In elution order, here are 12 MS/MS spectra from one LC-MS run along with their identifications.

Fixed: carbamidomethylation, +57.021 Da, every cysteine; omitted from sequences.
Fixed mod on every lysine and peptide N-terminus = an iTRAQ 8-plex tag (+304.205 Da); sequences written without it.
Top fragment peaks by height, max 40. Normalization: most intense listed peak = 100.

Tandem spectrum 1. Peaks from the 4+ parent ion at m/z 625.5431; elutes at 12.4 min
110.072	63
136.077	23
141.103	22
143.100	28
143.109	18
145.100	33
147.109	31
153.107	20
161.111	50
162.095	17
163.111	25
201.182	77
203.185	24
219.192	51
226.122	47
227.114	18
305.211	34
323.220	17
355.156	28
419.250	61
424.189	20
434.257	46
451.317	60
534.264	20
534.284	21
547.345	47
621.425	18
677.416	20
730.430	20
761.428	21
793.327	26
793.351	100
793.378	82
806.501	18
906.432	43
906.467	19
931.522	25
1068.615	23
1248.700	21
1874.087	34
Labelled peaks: 419.250 [b1 +N], 534.284 [b2 +D], 793.351 [b5 +GSD], 906.432 [b6 +I], 305.211 [tag ion]
Interpretation: NDGSDIPQESMETENKP [very likely, 90%]
Elemental formula: C89[13C]14H167N27[15N]2O40S
Calculated monoisotopic mass: 2498.2056 Da
Organism: Arachis hypogaea
Observed mass: 2498.143 Da
Residues the ladder does not order: G3-D5, P7-P17

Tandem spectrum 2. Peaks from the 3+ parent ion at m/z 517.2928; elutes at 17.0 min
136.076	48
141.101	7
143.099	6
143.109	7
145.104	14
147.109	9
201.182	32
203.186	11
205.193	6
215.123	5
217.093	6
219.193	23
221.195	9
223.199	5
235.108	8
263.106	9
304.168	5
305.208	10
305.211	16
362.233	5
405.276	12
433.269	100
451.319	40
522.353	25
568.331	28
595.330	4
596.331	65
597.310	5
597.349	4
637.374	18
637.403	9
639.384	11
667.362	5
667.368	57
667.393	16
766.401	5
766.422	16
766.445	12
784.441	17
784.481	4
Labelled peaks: 451.319 [y1 +K], 522.353 [y2 +A], 637.374 [y3 +D], 784.441 [y4 +F], 433.269 [b1 +Q], 596.331 [b2 +Y], 667.368 [b3 +A], 766.445 [b4 +V], 405.276 [a1], 568.331 [a2], 639.384 [a3], 235.108 [internal-YA], 263.106 [internal-FD], 136.076 [imm(Y)], 305.211 [tag ion]
Interpretation: QYAVFDAK [near certain, 99%]
Elemental formula: C58[13C]14H112N16[15N]2O19
Calculated monoisotopic mass: 1548.8762 Da
Observed mass: 1548.857 Da
Residues the ladder does not order: none

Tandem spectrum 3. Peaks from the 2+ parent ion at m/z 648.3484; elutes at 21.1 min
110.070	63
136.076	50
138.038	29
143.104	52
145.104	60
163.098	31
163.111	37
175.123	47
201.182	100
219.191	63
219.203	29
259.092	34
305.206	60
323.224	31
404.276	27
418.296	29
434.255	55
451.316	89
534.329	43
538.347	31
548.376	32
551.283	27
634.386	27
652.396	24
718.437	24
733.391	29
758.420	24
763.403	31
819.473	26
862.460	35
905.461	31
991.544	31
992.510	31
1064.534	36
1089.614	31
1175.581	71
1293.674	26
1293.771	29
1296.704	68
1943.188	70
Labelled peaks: 175.123 [y1 +R], 763.403 [y6], 862.460 [y7 +V], 434.255 [b1 +E], 733.391 [b4 +VAE], 305.206 [tag ion]
Interpretation: EVAEFIQR [very likely, 85%]; EVAEFLQR [long shot, 5%]
Leucine and isoleucine cannot be told apart here.
Elemental formula: C51[13C]7H94N15[15N]O17
Calculated monoisotopic mass: 1294.7188 Da
Observed mass: 1294.682 Da
Residues the ladder does not order: A3-E4, F5-Q7

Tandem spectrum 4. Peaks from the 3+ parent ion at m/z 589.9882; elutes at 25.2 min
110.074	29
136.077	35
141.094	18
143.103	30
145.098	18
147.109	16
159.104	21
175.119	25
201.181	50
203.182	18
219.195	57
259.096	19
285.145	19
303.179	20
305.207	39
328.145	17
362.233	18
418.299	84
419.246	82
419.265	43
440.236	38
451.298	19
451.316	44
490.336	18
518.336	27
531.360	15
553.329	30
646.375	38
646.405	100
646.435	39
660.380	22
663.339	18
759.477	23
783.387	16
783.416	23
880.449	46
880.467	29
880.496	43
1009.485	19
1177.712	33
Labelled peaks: 175.119 [y1 +R], 303.179 [y2 +Q], 440.236 [y3 +H], 553.329 [y4 +I], 783.416 [y6 +TE], 880.467 [y7 +P], 1009.485 [y8 +E], 418.299 [b1 +I], 646.405 [b3 +LD], 759.477 [b4 +I], 328.145 [internal-EPT], 110.074 [imm(H)]
Interpretation: ILDIEPTEIHQR [near certain, 99%]
Elemental formula: C71[13C]7H130N21[15N]O24
Calculated monoisotopic mass: 1766.9834 Da
Observed mass: 1766.943 Da
Residues the ladder does not order: L2-D3, T7-E8

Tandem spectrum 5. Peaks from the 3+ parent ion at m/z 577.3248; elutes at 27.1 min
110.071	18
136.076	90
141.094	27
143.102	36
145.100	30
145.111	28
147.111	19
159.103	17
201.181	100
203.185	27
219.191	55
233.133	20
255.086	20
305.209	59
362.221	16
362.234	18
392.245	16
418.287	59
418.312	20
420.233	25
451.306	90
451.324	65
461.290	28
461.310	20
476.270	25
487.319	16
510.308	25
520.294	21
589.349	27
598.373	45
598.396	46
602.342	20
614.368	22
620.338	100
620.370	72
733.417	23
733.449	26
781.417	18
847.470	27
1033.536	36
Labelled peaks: 451.324 [y1 +K], 598.396 [y2 +F], 418.287 [b1 +I], 620.370 [b3 +SD], 733.449 [b4 +I], 847.470 [b5 +N], 1033.536 [b7 +EG], 487.319 [b2-H2O], 602.342 [b3-H2O]
Interpretation: ISDINEGVFK [near certain, 99%]
Elemental formula: C64[13C]14H128N18[15N]2O23
Calculated monoisotopic mass: 1728.9872 Da
Observed mass: 1728.953 Da
Residues the ladder does not order: S2-D3, E6-G7

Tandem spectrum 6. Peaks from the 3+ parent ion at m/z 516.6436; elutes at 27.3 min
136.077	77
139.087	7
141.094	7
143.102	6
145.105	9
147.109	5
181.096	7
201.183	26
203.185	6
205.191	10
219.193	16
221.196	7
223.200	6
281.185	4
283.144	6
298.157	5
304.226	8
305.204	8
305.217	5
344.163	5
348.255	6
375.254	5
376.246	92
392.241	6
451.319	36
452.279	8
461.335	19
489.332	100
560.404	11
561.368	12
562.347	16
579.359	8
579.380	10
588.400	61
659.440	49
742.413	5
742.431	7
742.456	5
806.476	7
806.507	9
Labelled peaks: 451.319 [y1 +K], 579.380 [y2 +Q], 742.431 [y3 +Y], 376.246 [b1 +A], 489.332 [b2 +L], 588.400 [b3 +V], 659.440 [b4 +A], 806.507 [b5 +F], 561.368 [y2-H2O], 562.347 [y2-NH3], 348.255 [a1], 461.335 [a2], 560.404 [a3], 136.077 [imm(Y)], 305.217 [tag ion]
Interpretation: ALVAFYQK [near certain, 99%]
Elemental formula: C60[13C]14H118N16[15N]2O17
Calculated monoisotopic mass: 1546.9333 Da
Observed mass: 1546.909 Da
Residues the ladder does not order: none

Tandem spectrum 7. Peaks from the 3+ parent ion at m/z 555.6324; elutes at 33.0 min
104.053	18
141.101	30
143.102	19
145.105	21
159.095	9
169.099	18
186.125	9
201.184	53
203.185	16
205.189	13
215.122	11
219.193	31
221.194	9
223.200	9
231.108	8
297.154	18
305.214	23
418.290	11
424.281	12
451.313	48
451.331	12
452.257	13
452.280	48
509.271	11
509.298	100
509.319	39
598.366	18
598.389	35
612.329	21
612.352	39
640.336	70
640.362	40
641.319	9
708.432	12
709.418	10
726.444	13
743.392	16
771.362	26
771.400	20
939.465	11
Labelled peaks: 451.313 [y1 +K], 598.389 [y2 +F], 726.444 [y3 +Q], 452.280 [b1 +F], 509.298 [b2 +G], 640.336 [b3 +M], 771.400 [b4 +M], 939.465 [b6 +PA], 708.432 [y3-H2O], 709.418 [y3-NH3], 424.281 [a1], 612.352 [a3], 743.392 [a4], 141.101 [internal-PA-CO], 169.099 [internal-PA], 297.154 [internal-PAQ], 104.053 [imm(M)], 305.214 [tag ion]
Interpretation: FGMMPAQFK [near certain, 99%]
Elemental formula: C63[13C]14H121N17[15N]2O17S2
Calculated monoisotopic mass: 1663.9040 Da
Observed mass: 1663.875 Da
Residues the ladder does not order: P5-A6

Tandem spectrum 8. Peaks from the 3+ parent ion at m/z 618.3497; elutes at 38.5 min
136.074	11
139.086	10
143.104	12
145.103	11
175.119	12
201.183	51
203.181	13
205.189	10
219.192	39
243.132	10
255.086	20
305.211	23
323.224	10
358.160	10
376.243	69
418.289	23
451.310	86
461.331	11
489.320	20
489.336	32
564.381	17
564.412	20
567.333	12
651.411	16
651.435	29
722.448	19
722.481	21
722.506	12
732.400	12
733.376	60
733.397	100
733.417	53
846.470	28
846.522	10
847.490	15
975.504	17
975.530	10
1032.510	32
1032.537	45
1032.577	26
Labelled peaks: 451.310 [y1 +K], 564.412 [y2 +L], 651.435 [y3 +S], 722.481 [y4 +A], 376.243 [b1 +A], 489.336 [b2 +L], 733.397 [b4 +ED], 846.470 [b5 +I], 975.530 [b6 +E], 1032.537 [b7 +G], 461.331 [a2], 243.132 [internal-LE], 358.160 [internal-LED], 305.211 [tag ion]
Interpretation: ALEDIEGVASLK [near certain, 99%]
Elemental formula: C68[13C]14H141N19[15N]2O26
Calculated monoisotopic mass: 1852.0767 Da
Organism: Arachis hypogaea
Observed mass: 1852.027 Da
Residues the ladder does not order: E3-D4

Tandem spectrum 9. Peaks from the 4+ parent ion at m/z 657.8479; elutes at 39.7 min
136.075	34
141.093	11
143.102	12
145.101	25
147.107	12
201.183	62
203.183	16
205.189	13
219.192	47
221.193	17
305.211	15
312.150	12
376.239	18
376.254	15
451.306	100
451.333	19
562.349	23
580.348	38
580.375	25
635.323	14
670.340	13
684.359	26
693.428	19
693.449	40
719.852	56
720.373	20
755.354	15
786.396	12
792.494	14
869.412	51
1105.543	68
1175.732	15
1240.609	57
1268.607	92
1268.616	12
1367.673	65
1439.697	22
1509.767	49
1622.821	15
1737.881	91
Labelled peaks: 451.306 [y1 +K], 580.348 [y2 +E], 693.449 [y3 +L], 792.494 [y4 +V], 376.254 [b1 +A], 1105.543 [b7], 1268.616 [b8 +Y], 1367.673 [b9 +V], 684.359 [b9++], 719.852 [b10++ +A], 1509.767 [b11 +A], 755.354 [b11++], 1622.821 [b12 +L], 1737.881 [b13 +D], 869.412 [b13++], 562.349 [y2-H2O], 1240.609 [a8], 136.075 [imm(Y)], 305.211 [tag ion]
Interpretation: AQSRDENYVAALDVVLEK [near certain, 99%]
Elemental formula: C101[13C]14H190N30[15N]2O37
Calculated monoisotopic mass: 2627.4380 Da
Observed mass: 2627.362 Da
Residues the ladder does not order: Q2-N7

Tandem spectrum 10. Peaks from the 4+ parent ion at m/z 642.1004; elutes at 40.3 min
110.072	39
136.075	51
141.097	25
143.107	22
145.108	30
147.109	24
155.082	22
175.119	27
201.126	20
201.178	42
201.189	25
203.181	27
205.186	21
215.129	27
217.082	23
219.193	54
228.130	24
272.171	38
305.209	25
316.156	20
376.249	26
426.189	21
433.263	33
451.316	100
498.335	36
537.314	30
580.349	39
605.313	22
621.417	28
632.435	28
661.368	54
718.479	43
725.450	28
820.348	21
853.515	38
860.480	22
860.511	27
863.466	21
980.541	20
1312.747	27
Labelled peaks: 451.316 [y1 +K], 580.349 [y2 +E], 860.480 [y12++], 632.435 [b3 +TLI], 1312.747 [b9], 863.466 [b13++], 110.072 [imm(H)], 305.209 [tag ion]
Interpretation: TLIITHSNQALNDLFEK [very likely, 90%]
Elemental formula: C101[13C]14H189N29[15N]2O34
Calculated monoisotopic mass: 2564.4424 Da
Observed mass: 2564.372 Da
Residues the ladder does not order: T1-I3, I4-T5, H6-Q9, A10-D13, L14-F15

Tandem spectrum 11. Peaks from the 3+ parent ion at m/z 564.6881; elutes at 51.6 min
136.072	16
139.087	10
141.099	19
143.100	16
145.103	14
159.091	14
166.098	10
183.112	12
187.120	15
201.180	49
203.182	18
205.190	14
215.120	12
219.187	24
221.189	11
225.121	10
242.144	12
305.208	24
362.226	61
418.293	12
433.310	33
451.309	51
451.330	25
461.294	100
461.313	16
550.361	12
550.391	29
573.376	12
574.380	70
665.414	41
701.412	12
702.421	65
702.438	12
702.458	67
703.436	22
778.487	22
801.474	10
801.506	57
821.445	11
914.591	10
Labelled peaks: 451.309 [y1 +K], 550.391 [y2 +V], 665.414 [y3 +D], 778.487 [y4 +L], 362.226 [b1 +G], 461.294 [b2 +V], 574.380 [b3 +L], 702.438 [b4 +Q], 801.506 [b5 +V], 914.591 [b6 +L], 433.310 [a2], 242.144 [internal-LQ], 305.208 [tag ion]
Interpretation: GVLQVLLDVK [near certain, 99%]
Elemental formula: C64[13C]14H138N18[15N]2O20
Calculated monoisotopic mass: 1691.0807 Da
Observed mass: 1691.042 Da
Residues the ladder does not order: none

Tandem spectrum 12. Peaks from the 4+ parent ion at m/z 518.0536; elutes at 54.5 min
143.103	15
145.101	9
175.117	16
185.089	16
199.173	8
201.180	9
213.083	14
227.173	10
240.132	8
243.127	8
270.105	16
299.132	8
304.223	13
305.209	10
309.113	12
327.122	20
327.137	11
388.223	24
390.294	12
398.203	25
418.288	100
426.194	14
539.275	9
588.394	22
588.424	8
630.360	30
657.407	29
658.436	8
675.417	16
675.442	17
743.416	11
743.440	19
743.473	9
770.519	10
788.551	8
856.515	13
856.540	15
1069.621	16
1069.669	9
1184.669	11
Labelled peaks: 175.117 [y1 +R], 388.223 [y3 +NV], 630.360 [y5 +LE], 743.440 [y6 +L], 856.515 [y7 +L], 1069.621 [y10 +GGV], 1184.669 [y11 +D], 418.288 [b1 +L], 588.394 [b3 +VA], 675.442 [b4 +S], 657.407 [b4-H2O], 770.519 [b5-H2O], 390.294 [a1], 185.089 [internal-PD-CO], 213.083 [internal-PD], 227.173 [internal-LL], 243.127 [internal-LE], 270.105 [internal-PDG], 327.122 [internal-PDGG], 426.194 [internal-PDGGV], 539.275 [internal-PDGGVL], 305.209 [tag ion]
Interpretation: LVASLPDGGVLLLENVR [near certain, 99%]
Elemental formula: C86[13C]7H161N24[15N]O27
Calculated monoisotopic mass: 2068.2199 Da
Organism: Arachis hypogaea
Observed mass: 2068.185 Da
Residues the ladder does not order: V2-A3, L5-P6, G8-V10, L13-E14, N15-V16

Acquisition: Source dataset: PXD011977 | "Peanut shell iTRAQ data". The sample material stems from Arachis hypogaea. Sample details: run type: fraction series; material: shell; extract: high-pH reversed-phase peptide fraction; itraq channels: mixed treatment conditions. Enzyme: trypsin. MS/MS acquired on TripleTOF 5600.